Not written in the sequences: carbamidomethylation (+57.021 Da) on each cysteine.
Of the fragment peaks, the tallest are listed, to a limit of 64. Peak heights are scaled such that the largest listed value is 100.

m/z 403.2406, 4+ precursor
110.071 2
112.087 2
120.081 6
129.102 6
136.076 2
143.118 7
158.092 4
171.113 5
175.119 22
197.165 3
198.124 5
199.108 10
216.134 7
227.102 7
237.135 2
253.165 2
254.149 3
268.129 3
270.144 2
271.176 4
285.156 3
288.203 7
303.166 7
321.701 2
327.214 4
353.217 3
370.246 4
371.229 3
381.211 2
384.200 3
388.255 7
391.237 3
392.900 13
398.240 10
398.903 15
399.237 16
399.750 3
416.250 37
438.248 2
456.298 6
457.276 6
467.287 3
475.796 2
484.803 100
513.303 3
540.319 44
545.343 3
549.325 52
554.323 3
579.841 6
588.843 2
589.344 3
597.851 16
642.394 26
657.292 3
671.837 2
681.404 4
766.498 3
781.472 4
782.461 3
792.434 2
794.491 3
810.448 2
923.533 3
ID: KSSLPEGIRPGTVLR
Match confidence: high, 99%
Alternatives: none
Formula: C70H124N22O21
Theoretical neutral mass: 1608.9311 Da
Intensity explained: 82%
From protein: Galectin-7 (LGALS7, P47929)
Neutral mass: 1608.933 Da
Order not fixed by the main ion series: K1-S2, G11-V13
Ion assignments: y1+ = 175.119, y2+ = 288.203, y5+ = 545.343, y6+ = 642.394, y6++ = 321.701, y7++ = 399.750, y8++ = 456.298, y9++ = 484.803, y10++ = 549.325, y11++ = 597.851, y11+++ = 398.903, b2+ = 216.134, b3+ = 303.166, b4+ = 416.250, b5+ = 513.303, y1-NH3+ = 158.092, y2-NH3+ = 271.176, y3-NH3+ = 370.246, y7-NH3+ = 781.472, y7-NH3++ = 391.237, y9-H2O++ = 475.796, y10-H2O++ = 540.319, y11-H2O++ = 588.843, b2-H2O+ = 198.124, b2-NH3+ = 199.108, b3-H2O+ = 285.156, b4-H2O+ = 398.240, a4+ = 388.255, internal-GI-CO = 143.118, internal-GI = 171.113, internal-PE = 227.102, internal-GIR = 327.214, internal-GTVL = 371.229, R-NH3 immonium = 112.087, y11+++ isotope = 399.237, y11-H2O++ isotope = 589.344

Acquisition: The sample material stems from Homo sapiens. The data were collected using HCD fragmentation.